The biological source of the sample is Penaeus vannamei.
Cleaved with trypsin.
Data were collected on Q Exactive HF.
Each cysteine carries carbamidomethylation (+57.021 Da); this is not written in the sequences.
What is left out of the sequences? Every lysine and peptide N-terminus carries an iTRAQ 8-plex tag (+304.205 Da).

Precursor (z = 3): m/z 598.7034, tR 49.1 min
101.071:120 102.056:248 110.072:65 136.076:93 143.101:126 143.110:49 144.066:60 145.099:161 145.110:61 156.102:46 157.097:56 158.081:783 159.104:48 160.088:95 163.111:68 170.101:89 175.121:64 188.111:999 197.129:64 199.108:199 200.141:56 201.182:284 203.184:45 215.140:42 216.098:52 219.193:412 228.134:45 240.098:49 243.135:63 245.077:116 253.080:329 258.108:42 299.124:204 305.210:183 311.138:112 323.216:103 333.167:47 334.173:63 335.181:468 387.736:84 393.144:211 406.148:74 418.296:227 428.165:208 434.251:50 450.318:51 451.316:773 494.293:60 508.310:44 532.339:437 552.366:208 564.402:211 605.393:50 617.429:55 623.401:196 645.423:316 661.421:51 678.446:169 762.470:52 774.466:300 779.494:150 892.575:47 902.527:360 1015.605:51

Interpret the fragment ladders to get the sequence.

The precursor sits at m/z 598.7034 with charge 3+, so the neutral mass is 1793.088 Da.

y series from the C-terminal end, starting value H2O + H+ (19.018):
y1 451.316: +432.298 = K(+304.21)
y2 564.402: +113.086 = L/I
y3 678.446: +114.044 = N
y4 779.494: +101.048 = T
y5 892.575: +113.081 = L/I
Spacing between the final y ion and MH+: 901.52 = residues left unassigned

b series (read from the N-terminus; start 1.007, a proton):
b1 418.296: +417.289 = L/I with the terminal +304.21
b2 532.339: +114.043 = N
b3 645.423: +113.084 = L/I
b4 774.466: +129.043 = E
b5 902.527: +128.061 = Q
b6 1015.605: +113.078 = L/I

The spectrum is assigned to LNLEQLTNLK, calculated mass 1793.087 Da. Caveat: nothing in these steps tells L from I.

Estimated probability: 99%
Matched peaks:
451.316 → y1
532.339 → b2
902.527 → b5
645.423 → b3
774.466 → b4
102.056 → immonium E
418.296 → b1
564.402 → y2
305.210 → cleaved tag
678.446 → y3
779.494 → y4
101.071 → immonium Q
617.429 → a3
762.470 → y4-17
1015.605 → b6
661.421 → y3-17
892.575 → y5